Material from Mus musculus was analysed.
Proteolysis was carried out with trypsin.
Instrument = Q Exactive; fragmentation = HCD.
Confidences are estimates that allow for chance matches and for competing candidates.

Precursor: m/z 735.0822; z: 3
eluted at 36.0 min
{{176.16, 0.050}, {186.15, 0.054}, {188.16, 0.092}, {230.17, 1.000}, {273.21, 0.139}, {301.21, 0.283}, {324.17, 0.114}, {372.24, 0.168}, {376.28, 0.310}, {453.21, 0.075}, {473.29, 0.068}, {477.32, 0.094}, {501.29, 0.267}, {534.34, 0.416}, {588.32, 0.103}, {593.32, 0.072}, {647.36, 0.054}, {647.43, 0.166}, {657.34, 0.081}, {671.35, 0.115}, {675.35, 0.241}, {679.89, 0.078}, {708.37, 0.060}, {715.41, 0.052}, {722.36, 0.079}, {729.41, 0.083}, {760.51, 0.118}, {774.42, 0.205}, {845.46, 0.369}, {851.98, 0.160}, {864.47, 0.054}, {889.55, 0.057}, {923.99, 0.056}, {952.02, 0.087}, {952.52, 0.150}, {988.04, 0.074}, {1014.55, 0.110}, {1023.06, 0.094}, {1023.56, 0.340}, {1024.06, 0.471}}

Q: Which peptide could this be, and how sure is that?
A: {"[TMT6plex]-AAESSVAPSREELLGTK[TMT6plex]": "99%"}

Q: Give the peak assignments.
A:
ion	m/z
whole tag	230.17
y3	534.34
b7	845.46
y1	376.28
b1	301.21
b3	501.29
b5	675.35
b6	774.42
b2	372.24
y4	647.43
y14²⁺	851.98
y16²⁺ isotope	952.52
a1	273.21
y5	760.51
b4	588.32
y2	477.32
y16²⁺	952.02
b5-H2O	657.34
b12²⁺	722.36
y10²⁺	679.89
b10²⁺	593.32
a3	473.29
y6	889.55
a5	647.36
y11²⁺	715.41

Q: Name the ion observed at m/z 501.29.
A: m/z 501.29, ion b3, the first 3 residues (AAE), charge 1+.